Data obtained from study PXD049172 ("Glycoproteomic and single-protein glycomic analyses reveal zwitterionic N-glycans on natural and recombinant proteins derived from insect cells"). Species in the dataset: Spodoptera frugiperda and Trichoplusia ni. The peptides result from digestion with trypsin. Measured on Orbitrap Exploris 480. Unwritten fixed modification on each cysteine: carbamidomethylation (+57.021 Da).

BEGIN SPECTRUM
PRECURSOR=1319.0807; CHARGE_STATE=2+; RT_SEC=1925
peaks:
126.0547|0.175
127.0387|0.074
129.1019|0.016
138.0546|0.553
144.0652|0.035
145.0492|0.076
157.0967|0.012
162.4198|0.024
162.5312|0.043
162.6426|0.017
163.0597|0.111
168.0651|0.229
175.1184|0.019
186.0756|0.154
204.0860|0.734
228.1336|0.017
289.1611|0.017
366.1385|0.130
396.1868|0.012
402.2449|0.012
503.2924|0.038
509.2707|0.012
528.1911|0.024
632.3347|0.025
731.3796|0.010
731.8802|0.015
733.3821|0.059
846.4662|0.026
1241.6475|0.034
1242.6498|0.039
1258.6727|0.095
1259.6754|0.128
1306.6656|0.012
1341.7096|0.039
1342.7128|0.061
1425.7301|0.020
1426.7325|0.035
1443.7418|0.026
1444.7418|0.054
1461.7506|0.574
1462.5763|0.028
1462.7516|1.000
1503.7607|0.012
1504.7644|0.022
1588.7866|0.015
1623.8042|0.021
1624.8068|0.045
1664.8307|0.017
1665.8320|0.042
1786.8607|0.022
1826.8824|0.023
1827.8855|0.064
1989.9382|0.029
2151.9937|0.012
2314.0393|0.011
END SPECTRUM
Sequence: GVAAN(+1378.48)LTETLNR
How sure: very likely, 90%
Other contenders: none close
Molecular formula: C104H177N19O59 | Monoisotopic mass: 2636.1434 Da | Backbone bonds with an ion: 9 of 11 | Observed mass: 2636.147 Da
Labelled peaks:
ion	m/z
a2	129.1019
ox HexNAc fragment	138.0546
ox HexNAc fragment	144.0652
b2	157.0967
ox HexNAc-2H2O	168.0651
y1	175.1184
ox HexNAc-H2O	186.0756
ox HexNAc	204.0860
b3	228.1336
y2	289.1611
ox HexHexNAc	366.1385
b5-NH3	396.1868
y3	402.2449
y4	503.2924
b6-NH3	509.2707
ox Hex2HexNAc	528.1911
y5	632.3347
Y1++	731.3796
Y1++ isotope	731.8802
y6	733.3821
y7	846.4662
Y0	1258.6727
Y0 isotope	1259.6754
Y1	1461.7506
Y1 isotope	1462.7516
Y2	1664.8307
Y3	1826.8824